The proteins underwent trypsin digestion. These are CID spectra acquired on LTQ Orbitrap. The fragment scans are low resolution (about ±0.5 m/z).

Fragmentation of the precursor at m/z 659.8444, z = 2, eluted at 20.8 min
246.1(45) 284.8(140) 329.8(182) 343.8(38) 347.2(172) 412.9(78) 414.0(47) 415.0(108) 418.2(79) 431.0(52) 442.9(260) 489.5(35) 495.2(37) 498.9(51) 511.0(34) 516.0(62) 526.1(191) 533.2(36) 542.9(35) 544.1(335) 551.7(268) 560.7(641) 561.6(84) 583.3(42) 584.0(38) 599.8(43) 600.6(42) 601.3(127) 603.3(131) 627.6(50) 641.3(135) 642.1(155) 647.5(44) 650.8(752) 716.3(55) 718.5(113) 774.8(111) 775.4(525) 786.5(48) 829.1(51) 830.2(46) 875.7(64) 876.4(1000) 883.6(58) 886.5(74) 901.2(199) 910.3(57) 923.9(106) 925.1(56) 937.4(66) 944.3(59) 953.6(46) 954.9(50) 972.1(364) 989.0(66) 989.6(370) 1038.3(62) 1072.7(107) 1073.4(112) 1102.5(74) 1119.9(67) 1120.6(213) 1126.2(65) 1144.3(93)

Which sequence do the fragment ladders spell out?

Converting the precursor at m/z 659.8444 (2+) to neutral mass gives 1317.674 Da.

Beginning at water plus a proton (19.018), read the y ions from the C-terminus:
y2 246.1: +227.1 = a gap that could be A + R, or K/Q + V, or L/I + N
y3 347.2: +101.1 = T
y4 418.2: +71.0 = A
y6 603.3: +185.1 = a gap that could be A + N, or G + K/Q
y7 718.5: +115.2 = D
y8 775.4: +56.9 = G
y9 876.4: +101.0 = T
y10 989.6: +113.2 = L/I
y11 1120.6: +131.0 = M
What is left from the last y ion to MH+: 198.1 = a gap that could be P + T, or V + V

The b ions, taken from the N-terminus, build up from a proton (1.007):
b ion 544.1: +543.1 = residues not identified by this step
b ion 601.3: +57.2 = G
b ion 716.3: +115.0 = D
b ion 901.2: +184.9 = a gap that could be A + N, or G + K/Q
b ion 1073.4: +172.2 = a gap that could be A + T, or D + G
b ion 1144.3: +70.9 = A
Mass difference, last b ion to MH+ minus H2O: 156.4 = R

From these steps alone: {198.1}MLTGD{184.9}ATAR. Mass does not tell L from I, so L stands for either.

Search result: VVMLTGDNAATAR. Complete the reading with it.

198.1 Da is VV, whose residues add up to 198.137.
184.9 Da is NA, whose residues add up to 185.080.
Total: 1317.671 Da calculated, 1317.674 Da from the precursor.

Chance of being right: 0.99
Interpreted peaks:
- y9, 876.4
- precursor-H2O²⁺, 650.8
- y11²⁺, 560.7
- y8, 775.4
- y10, 989.6
- b5, 544.1
- y11-H2O²⁺, 551.7
- y11, 1120.6
- b9, 901.2
- b5-H2O, 526.1
- y3, 347.2
- y6, 603.3
- b6, 601.3
- y7, 718.5
- b11, 1073.4
- b12, 1144.3
- y4, 418.2
- y11-H2O, 1102.5
- b7, 716.3
- y2, 246.1
- b6-H2O, 583.3
- y10²⁺, 495.2